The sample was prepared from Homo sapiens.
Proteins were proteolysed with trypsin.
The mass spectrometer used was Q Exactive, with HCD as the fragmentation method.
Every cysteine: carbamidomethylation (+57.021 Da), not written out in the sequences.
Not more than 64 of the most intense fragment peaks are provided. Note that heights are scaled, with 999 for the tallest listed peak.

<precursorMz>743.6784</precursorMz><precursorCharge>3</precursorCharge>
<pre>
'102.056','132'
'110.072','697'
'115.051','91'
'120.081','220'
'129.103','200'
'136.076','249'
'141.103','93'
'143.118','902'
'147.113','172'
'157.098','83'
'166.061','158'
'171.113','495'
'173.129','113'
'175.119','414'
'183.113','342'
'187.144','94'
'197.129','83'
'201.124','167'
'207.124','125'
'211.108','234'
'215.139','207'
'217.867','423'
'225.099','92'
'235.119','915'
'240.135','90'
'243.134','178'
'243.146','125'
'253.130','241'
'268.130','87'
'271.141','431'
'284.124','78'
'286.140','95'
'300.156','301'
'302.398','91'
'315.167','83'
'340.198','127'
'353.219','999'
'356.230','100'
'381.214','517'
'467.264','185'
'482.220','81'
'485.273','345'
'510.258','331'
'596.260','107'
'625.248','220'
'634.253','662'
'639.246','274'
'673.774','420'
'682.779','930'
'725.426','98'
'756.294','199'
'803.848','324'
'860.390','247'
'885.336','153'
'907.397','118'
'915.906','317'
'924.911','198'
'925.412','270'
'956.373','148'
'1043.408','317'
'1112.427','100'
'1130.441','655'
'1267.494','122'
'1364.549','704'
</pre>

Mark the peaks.
175.12 y1, 482.22 y3, 596.26 y4, 756.29 y5, 885.34 y6, 956.37 y7, 1043.41 y8, 1130.44 y9, 1267.49 y10, 634.25 y10^2, 1364.55 y11, 682.78 y11^2, 803.85 y12^2, 860.39 y13^2, 924.91 y14^2, 211.11 b2, 268.13 b3, 381.21 b4, 510.26 b5, 1112.43 y9-18, 625.25 y10-18^2, 673.77 y11-18^2, 915.91 y14-18^2, 183.11 a2, 240.14 a3, 353.22 a4, 129.10 internal-VG-28, 143.12 internal-GL-28, 157.10 internal-VG, 171.11 internal-GL, 207.12 internal-PH-28, 215.14 internal-LE-28, 225.10 internal-HS, 235.12 internal-PH, 243.13 internal-LE, 300.16 internal-GLE, 340.20 internal-K[GG]P, 356.23 internal-LK[GG], 467.26 internal-ELK[GG]-18, 485.27 internal-ELK[GG], 102.06 immonium E, 110.07 immonium H, 120.08 immonium F, 925.41 y14^2+i

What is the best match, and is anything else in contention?
[Gln->pyro-Glu]-QVGLELK[GG]PHSSAECNFCR (confident)

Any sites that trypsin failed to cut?
Zero.

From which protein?
5-aminolevulinate synthase, non-specific, mitochondrial (ALAS1, P13196), residues 596 to 613.